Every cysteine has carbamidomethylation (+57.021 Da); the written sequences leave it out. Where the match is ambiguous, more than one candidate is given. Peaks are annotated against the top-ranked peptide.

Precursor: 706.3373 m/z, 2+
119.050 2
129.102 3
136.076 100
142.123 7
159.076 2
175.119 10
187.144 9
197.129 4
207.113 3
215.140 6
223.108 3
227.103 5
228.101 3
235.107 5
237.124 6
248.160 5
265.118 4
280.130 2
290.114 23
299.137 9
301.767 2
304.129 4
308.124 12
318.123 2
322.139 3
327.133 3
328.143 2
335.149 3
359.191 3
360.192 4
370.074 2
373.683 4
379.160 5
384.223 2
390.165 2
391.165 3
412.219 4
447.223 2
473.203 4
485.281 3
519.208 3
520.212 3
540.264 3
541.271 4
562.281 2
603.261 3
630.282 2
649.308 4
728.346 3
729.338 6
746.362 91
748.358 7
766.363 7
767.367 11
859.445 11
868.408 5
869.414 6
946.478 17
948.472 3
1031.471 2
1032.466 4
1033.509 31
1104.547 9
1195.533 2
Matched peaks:
175.119	y1
335.149	y2
562.281	y4
649.308	y5
746.362	y6
373.683	y6^2+
859.445	y7
946.478	y8
1033.509	y9
1104.547	y10
308.124	b3
379.160	b4
318.123	y2-NH3
728.346	y6-H2O
729.338	y6-NH3
290.114	b3-H2O
280.130	a3
159.076	internal-AS
207.113	internal-YA-CO
235.107	internal-YA
299.137	internal-PSN
304.129	internal-SYA-H2O
322.139	internal-SYA
359.191	internal-ASSL
412.219	internal-LPSN
136.076	immonium Y
Best candidate: GSYASSLPSNLCR
Probability correct: 0.99
Molecular formula: C58H94N18O21S; Monoisotopic mass: 1410.6562 Da; Share of listed intensity explained: 71%; Backbone bonds with an ion: 9 of 12; Order taken from the database: G1-Y3, N10-L11

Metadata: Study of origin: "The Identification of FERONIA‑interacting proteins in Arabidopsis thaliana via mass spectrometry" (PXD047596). Biological source: Arabidopsis thaliana. The proteins had been digested by trypsin. How were the spectra acquired? On Q Exactive HF-X, using HCD.